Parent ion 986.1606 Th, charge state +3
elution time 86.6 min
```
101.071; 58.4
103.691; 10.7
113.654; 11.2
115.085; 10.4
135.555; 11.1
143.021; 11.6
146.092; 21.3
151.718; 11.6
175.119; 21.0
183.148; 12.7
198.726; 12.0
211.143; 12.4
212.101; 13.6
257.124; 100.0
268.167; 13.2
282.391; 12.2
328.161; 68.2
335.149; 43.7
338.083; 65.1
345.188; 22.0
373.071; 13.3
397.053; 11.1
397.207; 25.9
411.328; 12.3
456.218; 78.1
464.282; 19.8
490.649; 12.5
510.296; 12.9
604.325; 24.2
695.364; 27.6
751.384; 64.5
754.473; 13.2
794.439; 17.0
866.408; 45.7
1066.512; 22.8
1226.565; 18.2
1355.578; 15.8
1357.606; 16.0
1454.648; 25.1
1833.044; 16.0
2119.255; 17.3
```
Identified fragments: y1 = 175.119; y2 = 335.149; y5 = 604.325; y6 = 751.384; y7 = 866.408; y10 = 1226.565; b2 = 257.124; b3 = 328.161; b4 = 456.218; a1 = 101.071; int. PL-CO = 183.148; int. PL = 211.143; int. PLG = 268.167; int. PLGE = 397.207; int. PGVPL = 464.282
Suggested sequence: [Carbamidomethyl]-AQAQPGVPLGELGQVVEC[Carbamidomethyl]SLDFGLVC[Carbamidomethyl]R, uncertain

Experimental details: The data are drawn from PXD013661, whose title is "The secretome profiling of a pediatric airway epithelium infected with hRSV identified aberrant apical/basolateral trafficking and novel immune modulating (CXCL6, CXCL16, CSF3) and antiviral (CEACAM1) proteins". Sample: Homo sapiens. The sample: material: well-differentiated pediatric bronchial epithelial cell culture secretome; time: 96 hours post-infection. The digestion used trypsin. Acquisition: HCD on Q Exactive.